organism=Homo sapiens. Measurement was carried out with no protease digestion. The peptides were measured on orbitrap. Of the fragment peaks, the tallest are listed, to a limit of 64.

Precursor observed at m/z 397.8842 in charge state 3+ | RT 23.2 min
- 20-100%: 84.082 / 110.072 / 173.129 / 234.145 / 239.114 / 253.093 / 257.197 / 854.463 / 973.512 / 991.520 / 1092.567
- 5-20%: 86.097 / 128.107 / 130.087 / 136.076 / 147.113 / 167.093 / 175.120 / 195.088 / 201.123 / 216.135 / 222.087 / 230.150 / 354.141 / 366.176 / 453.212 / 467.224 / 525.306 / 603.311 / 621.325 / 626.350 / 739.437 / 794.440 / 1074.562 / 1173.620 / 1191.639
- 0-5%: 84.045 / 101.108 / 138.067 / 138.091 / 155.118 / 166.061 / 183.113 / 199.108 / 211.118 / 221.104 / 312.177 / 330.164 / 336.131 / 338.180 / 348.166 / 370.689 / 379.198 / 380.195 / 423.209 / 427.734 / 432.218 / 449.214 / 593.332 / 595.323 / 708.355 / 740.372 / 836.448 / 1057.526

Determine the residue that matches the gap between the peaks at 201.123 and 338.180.
Between the peaks lies a gap of 137.057, matching histidine (H), for which the residue mass is 137.059.

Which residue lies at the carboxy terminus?
Lysine, symbol K.

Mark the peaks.
147.113: y(1), 234.145: y(2), 199.108: y(3)++, 525.306: y(4), 626.350: y(5), 739.437: y(6), 854.463: y(7), 427.734: y(7)++, 991.520: y(8), 1092.567: y(9), 201.123: b(2), 338.180: b(3), 453.212: b(4), 130.087: y(1)-NH3, 216.135: y(2)-H2O, 379.198: y(3)-H2O, 836.448: y(7)-H2O, 973.512: y(8)-H2O, 1074.562: y(9)-H2O, 183.113: b(2)-H2O, 173.129: a(2), 1191.639: precursor, 211.118: int TH-CO, 221.104: int TH-H2O, 230.150: int TK, 239.114: int TH, 253.093: int HD, 330.164: int DIT, 336.131: int THD-H2O, 354.141: int THD, 366.176: int HDI, 467.224: int THDI, 84.082: imm K-NH3, 86.097: imm L/I, 101.108: imm K, 110.072: imm H, 136.076: imm Y

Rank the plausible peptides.
VTHDITKYSK, high, 99%

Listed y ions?
y1, y2, y3, y4, y5, y6, y7, y8 and y9.

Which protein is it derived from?
Catalase (CAT, P04040), residues 87 to 96.

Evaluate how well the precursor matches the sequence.
The error is +1.0 ppm, given a calculated m/z of 397.8838.

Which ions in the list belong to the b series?
b2, b3 and b4.